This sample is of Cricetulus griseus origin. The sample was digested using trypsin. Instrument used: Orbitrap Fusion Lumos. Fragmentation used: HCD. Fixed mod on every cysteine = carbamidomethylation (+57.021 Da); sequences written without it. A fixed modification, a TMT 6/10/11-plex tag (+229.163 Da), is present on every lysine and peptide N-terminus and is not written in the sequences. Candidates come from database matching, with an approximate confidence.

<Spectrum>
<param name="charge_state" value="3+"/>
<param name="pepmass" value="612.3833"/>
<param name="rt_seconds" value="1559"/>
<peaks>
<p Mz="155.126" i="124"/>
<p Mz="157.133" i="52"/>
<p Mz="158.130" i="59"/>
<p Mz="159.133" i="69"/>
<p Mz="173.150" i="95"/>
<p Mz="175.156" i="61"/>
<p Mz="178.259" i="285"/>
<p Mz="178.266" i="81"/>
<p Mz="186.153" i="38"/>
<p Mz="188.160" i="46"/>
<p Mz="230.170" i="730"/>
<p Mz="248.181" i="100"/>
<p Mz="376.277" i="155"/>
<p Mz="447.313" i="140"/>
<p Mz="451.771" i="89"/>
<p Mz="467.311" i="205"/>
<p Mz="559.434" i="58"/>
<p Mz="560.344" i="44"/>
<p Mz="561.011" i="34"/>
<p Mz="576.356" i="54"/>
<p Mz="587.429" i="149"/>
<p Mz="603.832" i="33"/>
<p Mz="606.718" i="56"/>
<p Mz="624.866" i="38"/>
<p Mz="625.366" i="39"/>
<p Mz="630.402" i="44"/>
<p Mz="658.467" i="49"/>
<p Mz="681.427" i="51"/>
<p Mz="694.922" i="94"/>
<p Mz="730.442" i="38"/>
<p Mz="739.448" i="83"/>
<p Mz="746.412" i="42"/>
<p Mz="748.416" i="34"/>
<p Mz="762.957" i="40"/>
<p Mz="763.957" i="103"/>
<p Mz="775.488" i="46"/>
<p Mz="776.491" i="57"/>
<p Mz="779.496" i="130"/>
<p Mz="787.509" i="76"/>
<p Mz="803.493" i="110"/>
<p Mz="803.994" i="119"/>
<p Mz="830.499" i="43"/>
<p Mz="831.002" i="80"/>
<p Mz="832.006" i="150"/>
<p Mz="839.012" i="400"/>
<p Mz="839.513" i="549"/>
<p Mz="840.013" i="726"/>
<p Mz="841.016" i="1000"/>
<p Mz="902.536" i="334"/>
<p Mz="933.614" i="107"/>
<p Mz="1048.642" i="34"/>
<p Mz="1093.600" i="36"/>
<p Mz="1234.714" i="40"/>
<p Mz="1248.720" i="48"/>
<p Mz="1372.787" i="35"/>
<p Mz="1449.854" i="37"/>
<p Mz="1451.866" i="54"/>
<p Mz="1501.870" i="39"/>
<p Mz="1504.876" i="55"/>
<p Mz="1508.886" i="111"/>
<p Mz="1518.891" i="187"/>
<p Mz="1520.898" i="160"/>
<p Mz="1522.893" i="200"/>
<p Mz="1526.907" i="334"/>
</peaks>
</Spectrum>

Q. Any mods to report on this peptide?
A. No, none to report.

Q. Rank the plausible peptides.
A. KAEDKEAK
Confidence in the match: 99%

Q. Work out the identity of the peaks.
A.
230.17 → whole tag
902.54 → b4
467.31 → y4++
376.28 → y1
587.43 → b1
447.31 → y2
933.61 → y4
694.92 → b6++
451.77 → b4++
787.51 → b3
559.43 → a1
576.36 → y3
658.47 → b2
1248.72 → y7
630.40 → b5++
625.37 → y7++ isotope
624.87 → y7++
730.44 → b7++
1048.64 → y5

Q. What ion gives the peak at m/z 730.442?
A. The peak at m/z 730.442 is b7++: the first 7 residues (KAEDKEA), charge 2+.

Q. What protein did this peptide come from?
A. Probable ATP-dependent RNA helicase DDX27 (Ddx27, A0A8C2M796), residues 122 to 129.